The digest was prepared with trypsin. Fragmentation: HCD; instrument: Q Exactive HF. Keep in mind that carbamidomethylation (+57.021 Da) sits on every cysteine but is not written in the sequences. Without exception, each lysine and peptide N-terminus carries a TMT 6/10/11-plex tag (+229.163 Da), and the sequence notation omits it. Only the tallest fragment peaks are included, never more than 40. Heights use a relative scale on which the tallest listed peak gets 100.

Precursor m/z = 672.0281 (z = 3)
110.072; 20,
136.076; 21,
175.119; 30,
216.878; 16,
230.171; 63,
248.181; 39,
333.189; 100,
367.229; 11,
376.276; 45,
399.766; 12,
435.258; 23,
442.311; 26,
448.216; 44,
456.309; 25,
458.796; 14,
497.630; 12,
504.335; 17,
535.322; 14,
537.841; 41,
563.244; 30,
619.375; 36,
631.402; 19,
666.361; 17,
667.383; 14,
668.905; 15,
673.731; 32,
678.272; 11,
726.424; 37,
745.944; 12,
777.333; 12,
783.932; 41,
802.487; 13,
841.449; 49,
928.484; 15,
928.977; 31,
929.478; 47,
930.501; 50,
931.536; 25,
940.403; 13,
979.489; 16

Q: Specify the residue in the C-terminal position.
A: Arginine, R.

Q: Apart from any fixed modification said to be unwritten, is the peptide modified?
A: Yes, the peptide carries deamidation on N11.

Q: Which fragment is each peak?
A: 175.119 -> y1 +R | 333.189 -> y3 +GT | 448.216 -> y4 +N(deam) | 563.244 -> y5 +D | 678.272 -> y6 +D | 777.333 -> y7 +V | 940.403 -> y8 +Y | 399.766 -> b4(2+) | 456.309 -> b5(2+) +L | 537.841 -> b6(2+) +Y | 619.375 -> b7(2+) +Y | 668.905 -> b8(2+) +V | 726.424 -> b9(2+) +D | 783.932 -> b10(2+) +D | 841.449 -> b11(2+) +N(deam) | 136.076 -> imm(Y) | 230.171 -> tag ion

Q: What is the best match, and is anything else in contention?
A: KGPGLYYVDDN(deam)GTR (99%)

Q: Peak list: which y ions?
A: y1, y3, y4, y5, y6, y7 and y8.

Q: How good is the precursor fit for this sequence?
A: Referenced to the computed m/z of 672.0264, the error is +2.6 ppm.

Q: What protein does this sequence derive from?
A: Proteasome subunit beta type-8 (Psmb8, P28064), residues 179 to 192.

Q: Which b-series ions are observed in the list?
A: b4, b5, b6, b7, b8, b9, b10 and b11.